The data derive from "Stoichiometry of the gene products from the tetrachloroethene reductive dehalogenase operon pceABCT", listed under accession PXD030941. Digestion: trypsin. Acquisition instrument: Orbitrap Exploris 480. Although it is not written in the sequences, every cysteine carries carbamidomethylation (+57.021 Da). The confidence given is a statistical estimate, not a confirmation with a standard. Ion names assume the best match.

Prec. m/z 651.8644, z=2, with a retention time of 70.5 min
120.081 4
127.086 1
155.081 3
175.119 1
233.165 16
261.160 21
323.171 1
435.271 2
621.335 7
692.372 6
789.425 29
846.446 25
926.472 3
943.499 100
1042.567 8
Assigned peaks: 120.081 -> imm(F), 127.086 -> int. PG-CO, 155.081 -> int. PG, 175.119 -> y(1)+, 233.165 -> a(2)+, 261.160 -> b(2)+, 323.171 -> int. PGPA, 435.271 -> y(3)+, 621.335 -> y(5)+, 692.372 -> y(6)+, 789.425 -> y(7)+, 846.446 -> y(8)+, 926.472 -> y(9)-NH3+, 943.499 -> y(9)+, 1042.567 -> y(10)+
Interpretation: LFVPGPAGEFLR - 99%
Modifications: none
Monoisotopic mass: 1301.7132 Da
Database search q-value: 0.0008